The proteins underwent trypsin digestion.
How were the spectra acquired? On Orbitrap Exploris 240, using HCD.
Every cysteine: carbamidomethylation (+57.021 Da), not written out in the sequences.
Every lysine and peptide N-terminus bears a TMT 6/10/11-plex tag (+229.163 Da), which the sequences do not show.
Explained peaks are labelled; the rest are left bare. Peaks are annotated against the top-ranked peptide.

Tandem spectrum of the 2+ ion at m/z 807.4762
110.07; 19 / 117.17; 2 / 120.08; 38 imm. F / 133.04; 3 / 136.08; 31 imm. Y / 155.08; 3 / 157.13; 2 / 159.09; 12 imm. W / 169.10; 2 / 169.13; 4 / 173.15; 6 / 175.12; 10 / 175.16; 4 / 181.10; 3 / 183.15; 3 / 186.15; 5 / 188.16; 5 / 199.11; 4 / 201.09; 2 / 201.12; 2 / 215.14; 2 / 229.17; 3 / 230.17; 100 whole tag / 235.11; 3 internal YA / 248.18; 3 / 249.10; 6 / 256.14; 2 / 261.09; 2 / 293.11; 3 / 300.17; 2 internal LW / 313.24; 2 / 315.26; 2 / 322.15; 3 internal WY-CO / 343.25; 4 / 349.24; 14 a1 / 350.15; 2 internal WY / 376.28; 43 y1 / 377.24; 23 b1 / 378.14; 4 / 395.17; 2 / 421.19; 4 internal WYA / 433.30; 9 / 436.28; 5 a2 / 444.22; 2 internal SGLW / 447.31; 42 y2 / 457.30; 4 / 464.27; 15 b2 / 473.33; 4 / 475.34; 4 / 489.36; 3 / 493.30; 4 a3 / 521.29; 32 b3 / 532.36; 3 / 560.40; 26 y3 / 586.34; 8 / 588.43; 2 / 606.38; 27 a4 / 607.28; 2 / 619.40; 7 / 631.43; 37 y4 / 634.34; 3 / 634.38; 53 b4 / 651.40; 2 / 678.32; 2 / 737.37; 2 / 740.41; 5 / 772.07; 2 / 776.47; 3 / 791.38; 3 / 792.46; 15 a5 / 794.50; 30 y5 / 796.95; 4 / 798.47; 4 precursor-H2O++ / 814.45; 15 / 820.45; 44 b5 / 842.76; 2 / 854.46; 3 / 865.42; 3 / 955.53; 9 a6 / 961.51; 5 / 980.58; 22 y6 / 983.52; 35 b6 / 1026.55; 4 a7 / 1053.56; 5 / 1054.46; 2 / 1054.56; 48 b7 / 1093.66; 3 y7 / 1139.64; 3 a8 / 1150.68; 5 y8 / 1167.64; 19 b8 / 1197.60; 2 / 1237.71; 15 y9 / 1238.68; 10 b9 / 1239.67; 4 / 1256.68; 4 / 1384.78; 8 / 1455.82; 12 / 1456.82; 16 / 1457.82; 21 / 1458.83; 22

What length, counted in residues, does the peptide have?
The peptide has 10 residues.

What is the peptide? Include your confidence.
FSGLWYAIAK
Chance of being right: 99%